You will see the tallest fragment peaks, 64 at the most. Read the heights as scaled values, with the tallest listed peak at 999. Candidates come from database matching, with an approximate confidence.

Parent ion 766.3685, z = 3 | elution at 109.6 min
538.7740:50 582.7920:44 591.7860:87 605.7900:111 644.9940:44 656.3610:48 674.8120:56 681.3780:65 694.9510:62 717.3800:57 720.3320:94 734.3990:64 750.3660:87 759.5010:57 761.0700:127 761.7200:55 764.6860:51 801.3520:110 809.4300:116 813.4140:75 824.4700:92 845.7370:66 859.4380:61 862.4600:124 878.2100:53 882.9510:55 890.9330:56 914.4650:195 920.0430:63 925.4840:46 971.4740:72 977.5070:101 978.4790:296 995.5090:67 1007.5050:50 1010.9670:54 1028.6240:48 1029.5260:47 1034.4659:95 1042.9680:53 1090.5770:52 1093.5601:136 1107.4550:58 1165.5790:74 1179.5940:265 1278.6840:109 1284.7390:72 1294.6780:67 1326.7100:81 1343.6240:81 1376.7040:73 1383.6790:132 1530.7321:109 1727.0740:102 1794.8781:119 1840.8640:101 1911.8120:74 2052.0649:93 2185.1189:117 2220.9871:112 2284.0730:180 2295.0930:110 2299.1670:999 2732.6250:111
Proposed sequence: IVEGSDAEIGM(+15.99)SPWQVM(+15.99)LFR [0.90]
Monoisotopic mass: 2296.0868 Da
Mass error: -1.4 ppm
From protein: Prothrombin (F2, P00734)
Species: Homo sapiens
Order not shown by the fragments: I1-V2, E3-E8, S12-P13, V16-R20
Explained peaks: 978.4790 (y7-NH3) | 1179.5940 (y9) | 1383.6790 (y11) | 809.4300 (y6) | 801.3520 (b8) | 1034.4659 (y18-NH3²⁺) | 971.4740 (b10) | 995.5090 (y7) | 681.3780 (y5) | 1010.9670 (y18-CH4SO²⁺) | 1042.9680 (y18²⁺)

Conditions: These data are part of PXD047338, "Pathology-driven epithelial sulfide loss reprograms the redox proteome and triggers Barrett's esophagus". Material from Homo sapiens was analysed. Sample conditions: material: esophageal biopsy. Enzyme: trypsin. Recorded on timsTOF Pro 2.